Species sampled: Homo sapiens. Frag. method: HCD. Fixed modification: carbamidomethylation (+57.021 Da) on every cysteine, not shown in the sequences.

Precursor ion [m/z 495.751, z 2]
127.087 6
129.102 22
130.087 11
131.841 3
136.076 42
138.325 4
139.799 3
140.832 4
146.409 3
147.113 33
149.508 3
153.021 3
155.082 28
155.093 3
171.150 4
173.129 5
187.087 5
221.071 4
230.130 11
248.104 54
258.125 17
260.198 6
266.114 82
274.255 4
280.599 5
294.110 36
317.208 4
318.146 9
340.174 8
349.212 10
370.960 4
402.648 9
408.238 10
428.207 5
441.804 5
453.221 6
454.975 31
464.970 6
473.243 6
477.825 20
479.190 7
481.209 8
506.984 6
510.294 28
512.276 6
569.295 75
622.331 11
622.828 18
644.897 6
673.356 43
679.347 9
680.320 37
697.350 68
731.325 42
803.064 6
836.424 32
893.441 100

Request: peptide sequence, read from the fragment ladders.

The precursor's neutral mass is 989.487 Da, given m/z 495.751 and charge 2+.

y ladder as read from the C-terminus, with water plus a proton (19.018) as the base:
y1 147.113: +128.095 = K
y2 260.198: +113.085 = L/I
y4 510.294: +250.096 = a gap that may be S + Y (this step gives no order)
y5 673.356: +163.062 = Y
y6 836.424: +163.068 = Y
y7 893.441: +57.017 = G
From: last y ion; to: whole peptide (MH+); difference: 97.05 = P

b series, read from the N-terminus, starting from a proton (1.007):
b2 155.082: +154.075 = a gap that may be G + P (this step gives no order)
b3 318.146: +163.064 = Y
b4 481.209: +163.063 = Y

Sequence with mass gaps: PGYY<250.096>LK. L = Leu or Ile.

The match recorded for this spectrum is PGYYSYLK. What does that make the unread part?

Gap 250.096 -> SY (250.095)
Its calculated mass is 989.486 Da, and the precursor gives 989.487.

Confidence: 0.99
Fragment annotation: 147.113 is y1; 260.198 is y2; 510.294 is y4; 673.356 is y5; 836.424 is y6; 893.441 is y7; 155.082 is b2; 318.146 is b3; 481.209 is b4; 129.102 is y1-18; 130.087 is y1-17; 127.087 is a2; 136.076 is imm(Y)